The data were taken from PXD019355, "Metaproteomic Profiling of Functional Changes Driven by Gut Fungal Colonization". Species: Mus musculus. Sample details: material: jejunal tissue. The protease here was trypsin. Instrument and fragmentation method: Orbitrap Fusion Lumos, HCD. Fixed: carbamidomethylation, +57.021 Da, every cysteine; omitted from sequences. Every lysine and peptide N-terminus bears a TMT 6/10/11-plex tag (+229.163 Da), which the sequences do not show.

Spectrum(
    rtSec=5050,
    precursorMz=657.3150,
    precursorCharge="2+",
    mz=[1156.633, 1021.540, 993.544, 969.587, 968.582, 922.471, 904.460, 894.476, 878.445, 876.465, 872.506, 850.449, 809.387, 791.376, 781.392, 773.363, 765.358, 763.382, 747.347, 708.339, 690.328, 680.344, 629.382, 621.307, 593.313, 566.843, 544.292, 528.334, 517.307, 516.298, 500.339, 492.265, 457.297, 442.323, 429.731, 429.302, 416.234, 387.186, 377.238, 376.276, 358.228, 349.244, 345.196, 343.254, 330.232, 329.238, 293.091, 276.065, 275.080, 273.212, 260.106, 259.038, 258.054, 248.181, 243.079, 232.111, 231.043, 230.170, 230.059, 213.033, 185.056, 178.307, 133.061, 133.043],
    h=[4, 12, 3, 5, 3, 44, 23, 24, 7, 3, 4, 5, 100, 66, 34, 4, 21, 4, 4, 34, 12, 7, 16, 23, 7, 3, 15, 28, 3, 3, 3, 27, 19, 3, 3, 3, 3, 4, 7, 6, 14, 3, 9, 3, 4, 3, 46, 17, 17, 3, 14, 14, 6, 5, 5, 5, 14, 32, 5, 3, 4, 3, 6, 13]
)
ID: FDESTIVCN
ID confidence: near certain
Formula: C53[13C]4H89N12[15N]O20S
Precursor mass error: -1.3 ppm
Intensity explained: 68%
Backbone bonds with an ion: 8 of 8
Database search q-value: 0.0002
From protein: Galectin-2 (Lgals2, Q9CQW5)
Neutral mass: 1312.615 Da
Order not shown by the fragments: none
Matched peaks:
- imm. C(cam), 133.04
- y1, 133.06
- intact tag, 230.17
- int(VC-CO), 232.11
- int(VC), 260.11
- y2-H2O, 275.08
- y2-NH3, 276.07
- y2, 293.09
- a1, 349.24
- b1, 377.24
- b2, 492.27
- a3, 593.31
- b3, 621.31
- a4, 680.34
- b4-H2O, 690.33
- b4, 708.34
- a5, 781.39
- b5-H2O, 791.38
- b5, 809.39
- a6, 894.48
- b6-H2O, 904.46
- b6, 922.47
- a7, 993.54
- b7, 1021.54